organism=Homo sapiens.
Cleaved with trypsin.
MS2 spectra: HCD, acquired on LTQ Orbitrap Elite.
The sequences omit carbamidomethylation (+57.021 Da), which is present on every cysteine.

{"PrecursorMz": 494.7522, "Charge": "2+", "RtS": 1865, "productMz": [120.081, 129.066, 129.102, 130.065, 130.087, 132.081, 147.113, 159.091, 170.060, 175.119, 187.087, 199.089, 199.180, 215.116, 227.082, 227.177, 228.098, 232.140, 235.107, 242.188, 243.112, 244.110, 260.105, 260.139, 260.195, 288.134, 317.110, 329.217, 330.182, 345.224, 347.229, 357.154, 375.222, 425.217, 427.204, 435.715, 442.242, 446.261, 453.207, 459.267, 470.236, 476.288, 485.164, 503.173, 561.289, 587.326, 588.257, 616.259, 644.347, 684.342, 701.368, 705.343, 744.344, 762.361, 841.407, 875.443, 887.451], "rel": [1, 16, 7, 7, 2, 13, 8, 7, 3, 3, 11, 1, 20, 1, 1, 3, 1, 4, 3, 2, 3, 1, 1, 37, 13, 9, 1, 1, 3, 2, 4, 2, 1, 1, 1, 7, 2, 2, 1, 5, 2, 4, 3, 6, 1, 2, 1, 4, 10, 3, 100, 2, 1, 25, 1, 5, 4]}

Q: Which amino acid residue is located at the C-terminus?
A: R, arginine.

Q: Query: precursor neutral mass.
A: 987.490 Da, obtained as 2 × (m/z − 1.00728).

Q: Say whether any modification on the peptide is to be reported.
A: The answer is no.

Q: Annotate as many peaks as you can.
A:
y1 175.119
y2 232.140
y3 345.224
y4 459.267
y5 587.326
y6 644.347
y7 701.368
y8 887.451
b2 288.134
y2-NH3 215.116
y4-NH3 442.242
y7-NH3 684.342
y8-NH3^2 435.715
a2 260.139
internal-WG 244.110
internal-GGQN 357.154
W immonium 159.091

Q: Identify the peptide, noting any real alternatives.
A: TWGGQNIGR
Confidence: 0.99

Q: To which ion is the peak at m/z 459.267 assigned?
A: The ion y4 accounts for m/z 459.267: the last 4 residues (NIGR), charge 1+.

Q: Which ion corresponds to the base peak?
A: For m/z 701.368, the assignment is y7: the last 7 residues (GGQNIGR), charge 1+.